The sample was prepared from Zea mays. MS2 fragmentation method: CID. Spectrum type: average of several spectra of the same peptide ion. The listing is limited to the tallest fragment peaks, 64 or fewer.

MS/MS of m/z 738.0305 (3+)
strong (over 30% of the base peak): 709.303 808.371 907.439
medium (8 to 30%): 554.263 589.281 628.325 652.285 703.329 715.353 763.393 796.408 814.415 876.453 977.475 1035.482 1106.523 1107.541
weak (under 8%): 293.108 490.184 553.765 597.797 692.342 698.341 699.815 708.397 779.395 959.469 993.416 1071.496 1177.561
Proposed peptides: {"VTLADQSVYEAQVVGFDQDK": "very strong"}
Modified residues: none | Theoretical neutral mass: 2211.0695 Da | Share of listed intensity explained: 82% | Order not fixed by the main ion series: V1-Q6, F16-K20
Matched peaks: 293.108 is internal YE; 553.765 is y10++; 554.263 is y10++ isotope; 628.325 is b6+; 652.285 is y5+; 698.341 is b7-NH3+; 699.815 is y12++; 709.303 is y6+; 715.353 is b7+; 796.408 is b8-H2O+; 808.371 is y7+; 814.415 is b8+; 907.439 is y8+; 959.469 is b9-H2O+; 977.475 is b9+; 1035.482 is y9+; 1106.523 is b10+; 1107.541 is b10+ isotope; 1177.561 is b11+